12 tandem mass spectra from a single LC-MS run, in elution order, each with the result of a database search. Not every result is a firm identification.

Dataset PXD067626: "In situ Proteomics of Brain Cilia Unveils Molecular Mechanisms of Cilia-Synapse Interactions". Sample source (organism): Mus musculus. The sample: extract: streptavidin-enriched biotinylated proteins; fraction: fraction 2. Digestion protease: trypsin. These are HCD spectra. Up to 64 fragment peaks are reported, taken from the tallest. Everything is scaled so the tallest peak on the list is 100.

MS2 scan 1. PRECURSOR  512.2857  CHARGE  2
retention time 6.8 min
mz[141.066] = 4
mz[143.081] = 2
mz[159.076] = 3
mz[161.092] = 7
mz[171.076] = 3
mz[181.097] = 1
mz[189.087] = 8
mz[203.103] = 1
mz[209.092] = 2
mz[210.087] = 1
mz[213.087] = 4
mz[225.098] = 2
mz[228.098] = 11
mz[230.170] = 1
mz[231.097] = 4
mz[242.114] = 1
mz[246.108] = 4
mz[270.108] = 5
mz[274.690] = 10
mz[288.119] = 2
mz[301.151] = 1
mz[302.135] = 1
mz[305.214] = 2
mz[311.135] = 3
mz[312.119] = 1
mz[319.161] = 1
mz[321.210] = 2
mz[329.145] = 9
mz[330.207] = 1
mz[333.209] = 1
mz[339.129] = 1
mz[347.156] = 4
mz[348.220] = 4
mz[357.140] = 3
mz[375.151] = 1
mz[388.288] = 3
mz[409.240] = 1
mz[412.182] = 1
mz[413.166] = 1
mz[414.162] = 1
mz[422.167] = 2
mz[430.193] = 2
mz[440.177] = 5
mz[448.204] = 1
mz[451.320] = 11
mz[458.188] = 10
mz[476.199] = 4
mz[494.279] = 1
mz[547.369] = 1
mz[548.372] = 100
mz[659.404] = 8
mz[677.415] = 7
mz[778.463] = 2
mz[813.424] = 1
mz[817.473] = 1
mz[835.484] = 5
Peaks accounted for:
ion	m/z
y1 +K(tmtpro)	451.320
y2 +P	548.372
y3 +E	677.415
y4 +T	778.463
y5 +G	835.484
b2 +TS	189.087
b3 +G	246.108
b4 +T	347.156
b5 +E	476.199
y3-H2O	659.404
y5-H2O	817.473
y5-H2O++	409.240
b2-H2O	171.076
b3-H2O	228.098
b4-H2O	329.145
b5-H2O	458.188
a2	161.092
a4	319.161
a5	448.204
int(GT-H2O)	141.066
int(GT)	159.076
int(TE-CO)	203.103
int(TE-H2O)	213.087
int(TE)	231.097
int(GTE-H2O)	270.108
int(GTE)	288.119
int(SGTE)	375.151
intact tag	305.214
Hits:
1. TSGTEPK(tmtpro) | 0.98

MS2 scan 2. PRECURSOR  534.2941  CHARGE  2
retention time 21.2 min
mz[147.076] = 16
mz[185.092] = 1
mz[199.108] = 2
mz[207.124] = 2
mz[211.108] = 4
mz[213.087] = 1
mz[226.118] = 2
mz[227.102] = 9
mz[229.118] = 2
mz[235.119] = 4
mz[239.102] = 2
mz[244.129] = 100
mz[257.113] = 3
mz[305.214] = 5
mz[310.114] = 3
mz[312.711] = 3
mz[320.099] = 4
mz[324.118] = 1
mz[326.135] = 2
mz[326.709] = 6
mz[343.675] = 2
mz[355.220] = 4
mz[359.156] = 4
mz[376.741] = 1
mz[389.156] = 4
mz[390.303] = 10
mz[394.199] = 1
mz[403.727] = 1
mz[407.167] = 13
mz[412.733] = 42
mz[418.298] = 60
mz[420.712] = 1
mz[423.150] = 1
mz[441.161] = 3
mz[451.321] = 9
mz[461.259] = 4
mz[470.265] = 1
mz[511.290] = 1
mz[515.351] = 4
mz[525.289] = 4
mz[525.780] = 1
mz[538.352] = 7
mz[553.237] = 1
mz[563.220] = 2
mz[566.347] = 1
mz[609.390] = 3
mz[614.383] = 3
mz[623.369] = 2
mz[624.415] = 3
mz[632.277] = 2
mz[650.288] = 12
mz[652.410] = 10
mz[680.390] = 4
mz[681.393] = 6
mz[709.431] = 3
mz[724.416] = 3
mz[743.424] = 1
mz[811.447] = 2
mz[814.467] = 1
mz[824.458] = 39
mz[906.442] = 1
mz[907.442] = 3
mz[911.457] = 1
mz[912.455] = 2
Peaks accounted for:
ion	m/z
y1 +Q	147.076
y2 +P	244.129
y3 +D	359.156
y5 +HG	553.237
y6 +P	650.288
b1 +(tmtpro)-I	418.298
b2 +P	515.351
b3 +H	652.410
b4 +G	709.431
b4++	355.220
b5 +D	824.458
b5++	412.733
b6++ +P	461.259
y2-H2O	226.118
y2-NH3	227.102
y6-H2O	632.277
b5-H2O++	403.727
a1	390.303
a3	624.415
p-H2O++	525.289
p-NH3++	525.780
int(DP-CO)	185.092
int(PH-CO)	207.124
int(DP)	213.087
int(PH)	235.119
int(HGD)	310.114
int(PHGD)	407.167
intact tag	305.214
Hits:
1. (tmtpro)-IPHGDPQ | 0.98

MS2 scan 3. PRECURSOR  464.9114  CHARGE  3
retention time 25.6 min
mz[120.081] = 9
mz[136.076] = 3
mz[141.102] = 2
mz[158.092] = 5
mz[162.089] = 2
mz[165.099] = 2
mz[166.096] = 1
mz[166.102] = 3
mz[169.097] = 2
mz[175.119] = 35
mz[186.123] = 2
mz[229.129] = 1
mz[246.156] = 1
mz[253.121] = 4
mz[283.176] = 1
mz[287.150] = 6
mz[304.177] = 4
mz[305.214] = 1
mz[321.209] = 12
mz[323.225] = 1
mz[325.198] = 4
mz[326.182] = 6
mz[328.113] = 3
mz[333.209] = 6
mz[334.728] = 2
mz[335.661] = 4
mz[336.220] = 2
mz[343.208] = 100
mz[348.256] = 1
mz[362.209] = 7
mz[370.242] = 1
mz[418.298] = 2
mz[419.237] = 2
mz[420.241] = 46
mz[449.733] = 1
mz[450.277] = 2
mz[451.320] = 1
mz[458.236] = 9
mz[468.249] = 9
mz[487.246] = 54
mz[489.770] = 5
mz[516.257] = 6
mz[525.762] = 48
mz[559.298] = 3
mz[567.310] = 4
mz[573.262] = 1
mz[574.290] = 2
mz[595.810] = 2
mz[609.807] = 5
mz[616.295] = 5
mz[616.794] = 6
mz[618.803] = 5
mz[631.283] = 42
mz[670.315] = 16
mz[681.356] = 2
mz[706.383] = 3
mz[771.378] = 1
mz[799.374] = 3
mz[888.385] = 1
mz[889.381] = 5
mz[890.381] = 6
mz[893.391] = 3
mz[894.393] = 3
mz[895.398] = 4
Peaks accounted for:
ion	m/z
y1 +R	175.119
y2 +A	246.156
y3 +P	343.208
y4 +D	458.236
y5 +D	573.262
y6 +P	670.315
y6++	335.661
y8++ +FR	487.246
b1 +(tmtpro)-N(deam)	420.241
b2 +F	567.310
b3++ +R	362.209
b5++ +PD	468.249
b6++ +D	525.762
b7++ +P	574.290
b8++ +A	609.807
y1-NH3	158.092
y2-NH3	229.129
y3-H2O	325.198
y3-NH3	326.182
b3-NH3	706.383
int(PA-CO)	141.102
int(PA)	169.097
int(FR)	304.177
int(PDD)	328.113
int(FRPD)	516.257
Imm-F	120.081
intact tag	305.214
Hits:
1. (tmtpro)-N(deam)FRPDDPAR | 0.99

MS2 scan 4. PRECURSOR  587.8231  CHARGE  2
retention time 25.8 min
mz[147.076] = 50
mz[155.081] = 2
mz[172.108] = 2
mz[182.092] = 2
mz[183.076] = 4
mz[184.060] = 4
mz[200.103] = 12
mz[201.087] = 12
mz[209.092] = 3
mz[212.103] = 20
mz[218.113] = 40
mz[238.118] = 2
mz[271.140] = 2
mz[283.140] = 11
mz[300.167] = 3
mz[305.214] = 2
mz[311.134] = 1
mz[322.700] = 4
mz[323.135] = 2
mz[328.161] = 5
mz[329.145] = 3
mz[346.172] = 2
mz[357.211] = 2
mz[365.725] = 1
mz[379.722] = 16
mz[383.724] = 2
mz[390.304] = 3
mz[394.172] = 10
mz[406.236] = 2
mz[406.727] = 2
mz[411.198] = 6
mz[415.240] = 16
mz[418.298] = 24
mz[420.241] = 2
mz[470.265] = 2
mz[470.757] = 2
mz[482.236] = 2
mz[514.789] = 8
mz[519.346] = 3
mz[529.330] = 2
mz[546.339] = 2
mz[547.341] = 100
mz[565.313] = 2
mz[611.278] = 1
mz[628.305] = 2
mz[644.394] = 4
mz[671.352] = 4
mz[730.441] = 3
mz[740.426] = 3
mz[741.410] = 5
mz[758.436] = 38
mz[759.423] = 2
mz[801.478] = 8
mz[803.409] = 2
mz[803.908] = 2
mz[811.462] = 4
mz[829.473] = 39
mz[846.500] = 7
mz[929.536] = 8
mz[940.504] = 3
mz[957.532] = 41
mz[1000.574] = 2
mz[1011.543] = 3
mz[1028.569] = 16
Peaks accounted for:
ion	m/z
y1 +Q	147.076
y2 +A	218.113
y3 +Q	346.172
y6 +PNA	628.305
b1 +(tmtpro)-L	418.298
b2 +E	547.341
b3 +P	644.394
b4 +N	758.436
b5 +A	829.473
b6 +Q	957.532
b7 +A	1028.569
y2-H2O	200.103
y2-NH3	201.087
y3-H2O	328.161
y3-NH3	329.145
y6-NH3	611.278
b2-H2O	529.330
b4-H2O	740.426
b4-NH3	741.410
b5-H2O	811.462
b6-NH3	940.504
b7-NH3	1011.543
a1	390.304
a2	519.346
a4	730.441
a5	801.478
a6	929.536
a7	1000.574
int(PN)	212.103
int(AQA)	271.140
int(PNA)	283.140
int(PNAQ)	411.198
int(PNAQA)	482.236
intact tag	305.214
Hits:
1. (tmtpro)-LEPNAQAQ | 0.99

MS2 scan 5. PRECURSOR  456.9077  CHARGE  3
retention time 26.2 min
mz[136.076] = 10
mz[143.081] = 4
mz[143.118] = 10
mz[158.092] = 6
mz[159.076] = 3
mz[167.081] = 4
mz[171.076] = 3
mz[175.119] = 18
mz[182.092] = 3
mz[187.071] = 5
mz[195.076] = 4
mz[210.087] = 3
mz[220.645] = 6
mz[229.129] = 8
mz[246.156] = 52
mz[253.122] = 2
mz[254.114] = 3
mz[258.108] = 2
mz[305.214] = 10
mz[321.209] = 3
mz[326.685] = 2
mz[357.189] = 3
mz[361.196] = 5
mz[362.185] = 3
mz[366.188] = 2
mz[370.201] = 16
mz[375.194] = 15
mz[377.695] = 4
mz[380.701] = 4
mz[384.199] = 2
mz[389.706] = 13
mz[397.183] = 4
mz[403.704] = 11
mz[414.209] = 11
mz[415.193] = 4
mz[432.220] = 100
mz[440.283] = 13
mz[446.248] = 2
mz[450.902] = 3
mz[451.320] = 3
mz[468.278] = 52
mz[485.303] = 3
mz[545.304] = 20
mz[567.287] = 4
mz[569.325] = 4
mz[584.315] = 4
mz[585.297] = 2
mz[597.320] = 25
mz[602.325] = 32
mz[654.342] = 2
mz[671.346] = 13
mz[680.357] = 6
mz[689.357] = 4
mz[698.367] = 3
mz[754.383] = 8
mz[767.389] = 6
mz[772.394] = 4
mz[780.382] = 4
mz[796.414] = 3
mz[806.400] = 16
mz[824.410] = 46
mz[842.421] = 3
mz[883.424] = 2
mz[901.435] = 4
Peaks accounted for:
ion	m/z
y1 +R	175.119
y2 +A	246.156
y3 +E	375.194
y4 +G	432.220
y5 +I	545.304
y6 +G	602.325
y7 +S(-h2o)	671.346
y8 +T	772.394
y9 +E	901.435
b1 +(tmtpro)-Y	468.278
b2 +E	597.320
b3 +T	698.367
b4 +S(-h2o)	767.389
b5 +G	824.410
y1-NH3	158.092
y2-NH3	229.129
y3-H2O	357.189
y4-H2O	414.209
y4-NH3	415.193
y6-H2O	584.315
y6-NH3	585.297
y8-H2O	754.383
y8-H2O++	377.695
y9-H2O	883.424
b3-H2O	680.357
b5-H2O	806.400
a1	440.283
a2	569.325
a5	796.414
p-H2O+++	450.902
int(TS(-h2o)-CO)	143.081
int(GE-CO)	159.076
int(TS(-h2o))	171.076
int(GE)	187.071
int(GEA)	258.108
Imm-Y	136.076
intact tag	305.214
Hits:
1. (tmtpro)-YETS(-h2o)GIGEAR | 0.65
2. (tmtpro)-YET(-h2o)SGIGEAR | 0.25
Positional isomers that this scan does not fully resolve.

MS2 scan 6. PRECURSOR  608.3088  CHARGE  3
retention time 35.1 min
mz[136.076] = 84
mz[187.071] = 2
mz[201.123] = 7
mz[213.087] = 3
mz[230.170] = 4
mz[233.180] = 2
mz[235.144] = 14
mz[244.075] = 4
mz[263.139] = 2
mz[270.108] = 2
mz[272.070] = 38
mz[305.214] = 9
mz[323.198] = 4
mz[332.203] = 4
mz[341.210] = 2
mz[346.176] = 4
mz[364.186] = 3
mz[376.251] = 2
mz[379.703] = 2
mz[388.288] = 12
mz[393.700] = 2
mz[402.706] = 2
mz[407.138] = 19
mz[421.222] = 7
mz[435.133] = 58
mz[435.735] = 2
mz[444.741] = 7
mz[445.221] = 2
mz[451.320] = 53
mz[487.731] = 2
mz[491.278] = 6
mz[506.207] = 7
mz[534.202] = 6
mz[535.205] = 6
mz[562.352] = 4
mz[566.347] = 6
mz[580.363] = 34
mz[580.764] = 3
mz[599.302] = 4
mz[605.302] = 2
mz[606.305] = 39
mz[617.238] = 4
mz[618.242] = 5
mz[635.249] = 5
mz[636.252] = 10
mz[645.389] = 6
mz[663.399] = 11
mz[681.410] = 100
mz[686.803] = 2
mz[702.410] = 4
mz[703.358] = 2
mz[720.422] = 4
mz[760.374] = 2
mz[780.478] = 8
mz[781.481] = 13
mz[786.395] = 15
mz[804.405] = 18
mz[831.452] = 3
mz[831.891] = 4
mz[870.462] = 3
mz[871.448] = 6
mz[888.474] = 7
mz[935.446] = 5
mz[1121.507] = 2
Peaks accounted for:
ion	m/z
y1 +K(tmtpro)	451.320
y2 +D	566.347
y3 +P	663.399
y3++	332.203
y4 +G	720.422
y5 +E(-h2o)	831.452
y6 +G	888.474
y6++	444.741
b1 +(tmtpro)-A	376.251
b2 +D	491.278
b3 +D	606.305
b4 +P	703.358
b5 +T	804.405
b6 +M	935.446
y3-H2O	645.389
y3-H2O++	323.198
y4-H2O	702.410
y6-H2O	870.462
y6-NH3	871.448
y6-H2O++	435.735
b5-H2O	786.395
int(GPD)	270.108
intact tag	305.214
Hits:
1. (tmtpro)-ADDPTMGE(-h2o)GPDK(tmtpro) | 0.80

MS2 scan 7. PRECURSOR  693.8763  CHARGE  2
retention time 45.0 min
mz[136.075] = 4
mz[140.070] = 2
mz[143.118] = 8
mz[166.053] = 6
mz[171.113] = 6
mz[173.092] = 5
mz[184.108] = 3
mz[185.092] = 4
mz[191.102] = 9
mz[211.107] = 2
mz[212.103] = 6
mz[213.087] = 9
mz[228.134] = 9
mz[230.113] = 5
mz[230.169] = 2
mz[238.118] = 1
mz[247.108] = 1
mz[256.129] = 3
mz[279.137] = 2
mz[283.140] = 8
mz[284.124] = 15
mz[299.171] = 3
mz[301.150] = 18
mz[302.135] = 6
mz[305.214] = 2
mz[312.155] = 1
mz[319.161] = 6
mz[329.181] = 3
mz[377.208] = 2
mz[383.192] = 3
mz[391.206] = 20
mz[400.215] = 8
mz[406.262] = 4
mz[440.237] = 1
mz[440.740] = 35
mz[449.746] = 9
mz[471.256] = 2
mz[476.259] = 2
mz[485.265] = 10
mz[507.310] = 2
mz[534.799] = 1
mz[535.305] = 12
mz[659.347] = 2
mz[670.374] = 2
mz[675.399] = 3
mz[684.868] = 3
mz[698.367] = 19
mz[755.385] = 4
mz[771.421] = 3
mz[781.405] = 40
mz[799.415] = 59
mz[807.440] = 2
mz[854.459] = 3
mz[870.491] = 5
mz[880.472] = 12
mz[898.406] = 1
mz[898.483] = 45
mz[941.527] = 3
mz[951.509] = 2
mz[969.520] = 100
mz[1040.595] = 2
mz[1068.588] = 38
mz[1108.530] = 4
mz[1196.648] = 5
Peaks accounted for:
ion	m/z
y2 +TA	191.102
y3 +Q	319.161
b1 +(tmtpro)-T	406.262
b2 +E	535.305
b3 +Y	698.367
b4 +T	799.415
b5 +V	898.483
b6 +A	969.520
b7 +V	1068.588
b8 +Q	1196.648
y2-H2O	173.092
y3-H2O	301.150
y3-NH3	302.135
y4-H2O	400.215
y5-H2O	471.256
b4-H2O	781.405
b5-H2O	880.472
b6-H2O	951.509
a2	507.310
a3	670.374
a4	771.421
a5	870.491
a6	941.527
a7	1040.595
p-H2O++	684.868
int(VA-CO)	143.118
int(VA)	171.113
int(QT-H2O)	212.103
int(VQ)	228.134
int(QT)	230.113
int(AVQ)	299.171
int(VQT)	329.181
Imm-Y	136.075
intact tag	305.214
Hits:
1. (tmtpro)-TEYTVAVQTA | 0.99

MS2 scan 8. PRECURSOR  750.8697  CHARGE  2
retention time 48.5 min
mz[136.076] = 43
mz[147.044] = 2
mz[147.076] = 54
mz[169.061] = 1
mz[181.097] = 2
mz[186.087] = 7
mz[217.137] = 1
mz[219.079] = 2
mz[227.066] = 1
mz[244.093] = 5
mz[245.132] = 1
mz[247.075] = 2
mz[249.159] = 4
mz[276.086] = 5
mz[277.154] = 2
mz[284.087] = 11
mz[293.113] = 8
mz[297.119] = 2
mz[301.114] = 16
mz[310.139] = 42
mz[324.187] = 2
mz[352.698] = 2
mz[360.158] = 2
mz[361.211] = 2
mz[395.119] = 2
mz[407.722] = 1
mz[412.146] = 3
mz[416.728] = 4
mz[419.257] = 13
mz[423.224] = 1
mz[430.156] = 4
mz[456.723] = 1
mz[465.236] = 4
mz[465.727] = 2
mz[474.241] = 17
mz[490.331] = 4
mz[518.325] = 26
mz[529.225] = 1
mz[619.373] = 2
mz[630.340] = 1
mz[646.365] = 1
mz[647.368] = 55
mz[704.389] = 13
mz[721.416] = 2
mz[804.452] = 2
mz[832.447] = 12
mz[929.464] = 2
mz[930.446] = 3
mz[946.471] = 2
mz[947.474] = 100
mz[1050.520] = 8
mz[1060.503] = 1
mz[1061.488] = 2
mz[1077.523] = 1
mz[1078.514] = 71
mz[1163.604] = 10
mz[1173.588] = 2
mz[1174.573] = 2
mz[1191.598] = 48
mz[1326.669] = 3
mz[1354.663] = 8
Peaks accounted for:
ion	m/z
y1 +Q	147.076
y2 +Y	310.139
y3 +L	423.224
b1 +(tmtpro)-N	419.257
b2 +V	518.325
b3 +E	647.368
b4 +G	704.389
b5 +Q	832.447
b6 +D	947.474
b7 +M	1078.514
b8 +L	1191.598
b9 +Y	1354.663
y2-NH3	293.113
b3-NH3	630.340
b6-H2O	929.464
b6-NH3	930.446
b7-H2O	1060.503
b7-NH3	1061.488
b8-H2O	1173.588
b8-NH3	1174.573
a2	490.331
a3	619.373
a5	804.452
a7	1050.520
a8	1163.604
a9	1326.669
int(GQ)	186.087
int(ML-CO)	217.137
int(DM-CO)	219.079
int(QD)	244.093
int(ML)	245.132
int(DM)	247.075
int(LY-CO)	249.159
int(LY)	277.154
int(GQD)	301.114
int(DML)	360.158
int(EGQD)	430.156
Imm-Y	136.076
Hits:
1. (tmtpro)-NVEGQDMLYQ | 0.99

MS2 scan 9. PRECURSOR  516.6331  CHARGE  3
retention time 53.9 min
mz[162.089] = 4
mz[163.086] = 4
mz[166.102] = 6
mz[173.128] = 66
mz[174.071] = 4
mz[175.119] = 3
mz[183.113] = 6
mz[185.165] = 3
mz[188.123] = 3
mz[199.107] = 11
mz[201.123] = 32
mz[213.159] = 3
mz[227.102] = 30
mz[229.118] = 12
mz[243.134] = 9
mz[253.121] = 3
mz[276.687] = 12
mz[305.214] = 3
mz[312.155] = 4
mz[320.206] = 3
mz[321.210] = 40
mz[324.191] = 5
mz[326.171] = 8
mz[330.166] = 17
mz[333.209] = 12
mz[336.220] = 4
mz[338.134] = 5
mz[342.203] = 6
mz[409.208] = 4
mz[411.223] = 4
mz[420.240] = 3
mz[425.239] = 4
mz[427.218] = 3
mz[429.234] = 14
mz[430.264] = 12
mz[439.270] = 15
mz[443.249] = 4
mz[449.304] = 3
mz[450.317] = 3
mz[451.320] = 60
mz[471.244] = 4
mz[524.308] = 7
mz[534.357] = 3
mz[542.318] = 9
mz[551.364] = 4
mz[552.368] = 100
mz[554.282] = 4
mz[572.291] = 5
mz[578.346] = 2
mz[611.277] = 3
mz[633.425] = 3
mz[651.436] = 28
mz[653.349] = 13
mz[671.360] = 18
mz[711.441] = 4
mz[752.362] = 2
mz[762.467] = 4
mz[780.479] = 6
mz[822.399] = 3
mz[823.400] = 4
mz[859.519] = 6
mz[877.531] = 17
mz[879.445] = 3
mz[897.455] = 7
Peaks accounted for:
ion	m/z
y1 +K(tmtpro)	451.320
y2 +T	552.368
y2++	276.687
y3 +V	651.436
y4 +E	780.479
y5 +P	877.531
y5++	439.270
b2 +TV	201.123
b3 +E	330.166
b4 +V	429.234
b5 +L	542.318
b6 +E	671.360
b8 +PE	897.455
y2-H2O	534.357
y3-H2O	633.425
y4-H2O	762.467
y5-H2O	859.519
y5-H2O++	430.264
b2-H2O	183.113
b3-H2O	312.155
b4-H2O	411.223
b5-H2O	524.308
b6-H2O	653.349
b8-H2O	879.445
a2	173.128
int(VL-CO)	185.165
int(EP-CO)	199.107
int(VL)	213.159
int(EP)	227.102
int(VE)	229.118
int(LE)	243.134
int(EVL-H2O)	324.191
int(PEV)	326.171
int(EVL)	342.203
int(PEVT)	427.218
int(EVLE)	471.244
intact tag	305.214
Hits:
1. TVEVLEPEVTK(tmtpro) | 0.99

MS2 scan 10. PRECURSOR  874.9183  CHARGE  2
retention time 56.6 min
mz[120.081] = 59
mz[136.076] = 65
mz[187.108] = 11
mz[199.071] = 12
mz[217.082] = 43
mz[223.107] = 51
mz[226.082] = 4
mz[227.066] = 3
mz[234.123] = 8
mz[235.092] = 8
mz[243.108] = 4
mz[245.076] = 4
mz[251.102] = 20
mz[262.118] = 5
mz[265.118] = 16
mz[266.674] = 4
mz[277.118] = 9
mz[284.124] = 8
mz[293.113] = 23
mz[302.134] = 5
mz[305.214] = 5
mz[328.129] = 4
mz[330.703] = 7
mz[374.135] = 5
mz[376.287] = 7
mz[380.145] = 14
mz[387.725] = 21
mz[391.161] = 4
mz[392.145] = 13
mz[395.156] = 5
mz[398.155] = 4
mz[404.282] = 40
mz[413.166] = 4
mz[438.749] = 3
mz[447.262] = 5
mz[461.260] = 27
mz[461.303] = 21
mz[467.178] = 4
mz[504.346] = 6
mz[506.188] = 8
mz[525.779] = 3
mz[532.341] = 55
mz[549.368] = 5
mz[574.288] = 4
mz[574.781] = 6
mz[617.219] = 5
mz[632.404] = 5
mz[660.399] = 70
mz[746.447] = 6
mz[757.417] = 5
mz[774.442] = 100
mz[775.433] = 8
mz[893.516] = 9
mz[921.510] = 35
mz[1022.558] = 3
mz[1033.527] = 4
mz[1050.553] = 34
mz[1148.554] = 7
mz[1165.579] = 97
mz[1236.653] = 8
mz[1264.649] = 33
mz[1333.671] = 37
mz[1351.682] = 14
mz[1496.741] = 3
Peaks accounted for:
ion	m/z
y2 +ES	235.092
y3 +Y	398.155
b1 +(tmtpro)-V	404.282
b2 +G	461.303
b3 +A	532.341
b4 +Q	660.399
b5 +N	774.442
b6 +F	921.510
b7 +E	1050.553
b8 +D	1165.579
b9 +V	1264.649
b10 +S	1351.682
y2-H2O	217.082
y3-H2O	380.145
y4-H2O	467.178
b5-NH3	757.417
b7-NH3	1033.527
b8-NH3	1148.554
b10-H2O	1333.671
b11-H2O	1496.741
a1	376.287
a3	504.346
a4	632.404
a5	746.447
a6	893.516
a7	1022.558
a9	1236.653
int(VS)	187.108
int(SY-CO)	223.107
int(ED-H2O)	227.066
int(NF-CO)	234.123
int(QN)	243.108
int(ED)	245.076
int(SY)	251.102
int(NF)	262.118
int(YE-CO)	265.118
int(FE)	277.118
int(DVS-H2O)	284.124
int(YE)	293.113
int(DVS)	302.134
int(FED-H2O)	374.135
int(NFE)	391.161
int(FED)	392.145
int(NFED)	506.188
Imm-F	120.081
Imm-Y	136.076
intact tag	305.214
Hits:
1. (tmtpro)-VGAQNFEDVSYES | 0.99

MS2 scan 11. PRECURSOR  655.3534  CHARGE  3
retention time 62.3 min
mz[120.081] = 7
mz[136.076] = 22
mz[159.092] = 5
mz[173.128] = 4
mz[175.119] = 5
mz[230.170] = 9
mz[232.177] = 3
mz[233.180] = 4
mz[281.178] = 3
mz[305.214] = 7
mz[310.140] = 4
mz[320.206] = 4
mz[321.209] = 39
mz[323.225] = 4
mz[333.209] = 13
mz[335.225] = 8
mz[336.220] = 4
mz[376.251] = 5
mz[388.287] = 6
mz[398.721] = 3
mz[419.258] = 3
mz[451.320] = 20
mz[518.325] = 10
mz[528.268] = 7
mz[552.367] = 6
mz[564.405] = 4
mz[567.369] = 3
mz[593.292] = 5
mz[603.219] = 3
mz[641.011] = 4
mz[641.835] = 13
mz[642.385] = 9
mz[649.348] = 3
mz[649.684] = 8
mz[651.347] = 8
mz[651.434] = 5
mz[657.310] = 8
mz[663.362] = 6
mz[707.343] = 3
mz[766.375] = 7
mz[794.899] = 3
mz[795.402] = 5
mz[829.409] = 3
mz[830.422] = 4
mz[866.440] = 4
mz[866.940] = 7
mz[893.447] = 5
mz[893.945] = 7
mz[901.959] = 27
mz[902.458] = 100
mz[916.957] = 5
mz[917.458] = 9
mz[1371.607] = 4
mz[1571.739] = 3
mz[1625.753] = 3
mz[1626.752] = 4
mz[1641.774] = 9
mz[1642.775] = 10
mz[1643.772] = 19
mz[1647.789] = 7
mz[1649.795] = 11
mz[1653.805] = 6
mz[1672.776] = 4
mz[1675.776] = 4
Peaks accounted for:
ion	m/z
y1 +K(tmtpro)	451.320
y2 +T	552.367
y3 +V	651.434
y8++	651.347
y11++ +SAE	794.899
b1 +(tmtpro)-A	376.251
b4 +SAE	663.362
p-H2O+++	649.348
intact tag	305.214
y11++ isotope	795.402
Hits:
1. (tmtpro)-ASAEQIEEEVTK(tmtpro) plus a sodium ion in place of a proton (+21.982 Da), site not determined | 0.40

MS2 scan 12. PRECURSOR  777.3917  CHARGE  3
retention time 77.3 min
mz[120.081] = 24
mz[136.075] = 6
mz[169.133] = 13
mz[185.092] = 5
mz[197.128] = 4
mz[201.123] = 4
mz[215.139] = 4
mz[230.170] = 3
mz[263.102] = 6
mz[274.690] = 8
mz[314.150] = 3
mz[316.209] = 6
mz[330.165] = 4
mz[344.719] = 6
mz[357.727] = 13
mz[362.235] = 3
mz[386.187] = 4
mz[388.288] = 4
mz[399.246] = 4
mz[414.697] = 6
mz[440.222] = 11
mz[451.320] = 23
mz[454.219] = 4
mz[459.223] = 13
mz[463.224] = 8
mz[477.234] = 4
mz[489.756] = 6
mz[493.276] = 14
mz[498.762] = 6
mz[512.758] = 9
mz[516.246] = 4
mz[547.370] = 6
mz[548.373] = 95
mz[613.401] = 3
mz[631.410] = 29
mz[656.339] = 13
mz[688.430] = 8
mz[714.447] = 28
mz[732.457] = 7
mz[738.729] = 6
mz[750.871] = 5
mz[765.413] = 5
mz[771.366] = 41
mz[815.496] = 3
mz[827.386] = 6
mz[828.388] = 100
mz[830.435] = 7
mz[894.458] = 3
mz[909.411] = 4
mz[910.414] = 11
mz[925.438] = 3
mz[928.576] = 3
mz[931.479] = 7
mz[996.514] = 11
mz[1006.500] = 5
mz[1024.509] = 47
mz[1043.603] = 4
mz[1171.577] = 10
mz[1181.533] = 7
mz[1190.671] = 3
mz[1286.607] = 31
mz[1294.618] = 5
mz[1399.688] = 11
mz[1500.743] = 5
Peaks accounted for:
ion	m/z
y1 +K(tmtpro)	451.320
y2 +P	548.373
y2++	274.690
y4 +TT(ph)	830.435
y5 +T	931.479
b1 +(tmtpro)-G	362.235
b2 +M	493.276
b3 +Y	656.339
b4 +D	771.366
b5 +G	828.388
b6 +P	925.438
b7 +V	1024.509
b8 +F	1171.577
b9 +D	1286.607
b10 +L	1399.688
b11 +T	1500.743
y3-H3PO4	631.410
y3-H3PO4++	316.209
y4-H3PO4	732.457
b7-H2O	1006.500
a7	996.514
int(PV-CO)	169.133
int(PV)	197.128
int(LT)	215.139
int(FD)	263.102
int(DLT)	330.165
int(PVFD)	459.223
int(FDLT)	477.234
Imm-F	120.081
Imm-Y	136.075
Hits:
1. (tmtpro)-GMYDGPVFDLTTT(ph)PK(tmtpro) | 0.99